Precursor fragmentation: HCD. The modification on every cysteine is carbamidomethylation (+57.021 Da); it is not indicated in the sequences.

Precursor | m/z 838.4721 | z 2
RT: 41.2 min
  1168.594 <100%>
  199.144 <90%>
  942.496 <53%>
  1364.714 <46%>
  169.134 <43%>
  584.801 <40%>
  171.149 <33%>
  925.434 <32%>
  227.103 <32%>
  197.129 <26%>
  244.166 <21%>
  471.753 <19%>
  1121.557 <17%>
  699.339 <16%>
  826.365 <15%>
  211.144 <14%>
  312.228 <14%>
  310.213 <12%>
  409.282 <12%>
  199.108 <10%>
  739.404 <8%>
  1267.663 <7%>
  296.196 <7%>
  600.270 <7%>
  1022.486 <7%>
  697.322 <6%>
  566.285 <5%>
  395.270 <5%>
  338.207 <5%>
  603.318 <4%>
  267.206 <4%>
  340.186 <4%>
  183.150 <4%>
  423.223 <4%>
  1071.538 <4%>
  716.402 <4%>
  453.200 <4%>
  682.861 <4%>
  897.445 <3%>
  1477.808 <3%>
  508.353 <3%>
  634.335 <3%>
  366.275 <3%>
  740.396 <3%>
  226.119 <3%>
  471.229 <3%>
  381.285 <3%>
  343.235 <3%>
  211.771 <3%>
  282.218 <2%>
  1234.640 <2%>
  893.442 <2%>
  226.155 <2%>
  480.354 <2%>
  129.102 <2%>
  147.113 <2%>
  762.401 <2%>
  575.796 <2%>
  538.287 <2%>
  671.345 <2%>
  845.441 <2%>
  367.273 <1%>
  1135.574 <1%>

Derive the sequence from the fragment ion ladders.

Taking the precursor at m/z 838.4721 with its charge of 2+, we get a neutral mass of 1674.930 Da.

y series (read from the C-terminus; start 19.018, water plus a proton):
y1 147.113: +128.095 = K
y2 244.166: +97.053 = P
y3 343.235: +99.069 = V
y5 603.318: +260.083 = a mass that would fit E + M
y6 716.402: +113.084 = L/I
y7 845.441: +129.039 = E
y8 942.496: +97.055 = P
y9 1071.538: +129.042 = tentatively E
y10 1168.594: +97.056 = P
y11 1267.663: +99.069 = V
y12 1364.714: +97.051 = P
y13 1477.808: +113.094 = L/I
Mass difference, last y ion to MH+: 198.13 = tentatively V + V

Take a proton (1.007) as the start and read the b series from the N-terminus:
b2 199.144: +198.137 = tentatively V + V
b3 312.228: +113.084 = L/I
b4 409.282: +97.054 = P
b5 508.353: +99.071 = V

From these steps alone: (198.137 Da)LPVP(129.042 Da)PEL(260.083 Da)VPK. L stands for leucine or isoleucine, which have the same mass.

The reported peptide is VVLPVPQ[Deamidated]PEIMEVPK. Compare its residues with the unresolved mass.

VV weighs 198.137, for the gap of 198.137.
Q[Deamidated] weighs 129.043, for the gap of 129.042.
ME weighs 260.083, for the gap of 260.083.
Total: 1674.927 Da calculated, 1674.930 Da from the precursor.

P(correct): 99%
What each peak is:
129.102 → y(1)-H2O
147.113 → y(1)
169.134 → int PV-CO
171.149 → a(2)
183.150 → int LP-CO
197.129 → int PV
199.108 → int PQ[Deamidated]-CO
199.144 → b(2)
211.144 → int LP
226.155 → y(2)-H2O
227.103 → int PQ[Deamidated]
244.166 → y(2)
310.213 → int VLP
312.228 → b(3)
340.186 → int PEI
343.235 → y(3)
381.285 → a(4)
409.282 → b(4)
423.223 → y(7)++
453.200 → int PQ[Deamidated]PE
471.229 → int PEIM
471.753 → y(8)++
480.354 → a(5)
508.353 → b(5)
566.285 → int PQ[Deamidated]PEI
575.796 → y(10)-H2O++
584.801 → y(10)++
600.270 → int PEIME
603.318 → y(5)
634.335 → y(11)++
682.861 → y(12)++
697.322 → int PQ[Deamidated]PEIM
699.339 → int PEIMEV
716.402 → y(6)
739.404 → y(13)++
845.441 → y(7)
942.496 → y(8)
1071.538 → y(9)
1168.594 → y(10)
1267.663 → y(11)
1364.714 → y(12)
1477.808 → y(13)